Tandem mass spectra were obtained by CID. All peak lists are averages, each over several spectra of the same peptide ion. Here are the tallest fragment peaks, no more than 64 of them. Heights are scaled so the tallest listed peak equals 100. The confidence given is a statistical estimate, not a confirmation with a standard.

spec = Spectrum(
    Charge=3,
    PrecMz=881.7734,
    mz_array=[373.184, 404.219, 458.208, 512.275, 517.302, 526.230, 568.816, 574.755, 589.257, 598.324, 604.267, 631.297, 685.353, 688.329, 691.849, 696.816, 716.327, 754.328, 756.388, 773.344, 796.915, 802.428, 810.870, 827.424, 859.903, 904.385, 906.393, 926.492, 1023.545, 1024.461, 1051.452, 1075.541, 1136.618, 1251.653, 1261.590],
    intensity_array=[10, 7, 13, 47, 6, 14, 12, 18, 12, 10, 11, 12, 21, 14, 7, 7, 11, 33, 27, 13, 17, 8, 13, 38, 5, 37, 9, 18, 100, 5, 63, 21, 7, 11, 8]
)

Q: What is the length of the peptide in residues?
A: The peptide has 24 residues.

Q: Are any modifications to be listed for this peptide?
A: None.

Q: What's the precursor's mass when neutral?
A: 2642.298 Da, calculated as (m/z − 1.00728) × 3.

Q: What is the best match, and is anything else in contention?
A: RAEPFDGMFPLMDLPVAASSQVHK [99%]

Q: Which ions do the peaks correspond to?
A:
- y_10, 1023.545
- b_9, 1051.452
- y_10(2+), 512.275
- y_8, 827.424
- b_8, 904.385
- b_13(2+), 754.328
- y_7, 756.388
- y_6, 685.353
- b_10(2+), 574.755
- y_9, 926.492
- y_15(2+), 796.915
- b_9(2+), 526.230
- a_6, 688.329
- b_14(2+), 810.870
- b_7, 773.344
- y_11(2+), 568.816
- b_11(2+), 631.297
- y_12, 1251.653
- b_6, 716.327
- y_5, 598.324
- b_11, 1261.590
- b_12(2+), 696.816
- y_11, 1136.618
- y_13(2+), 691.849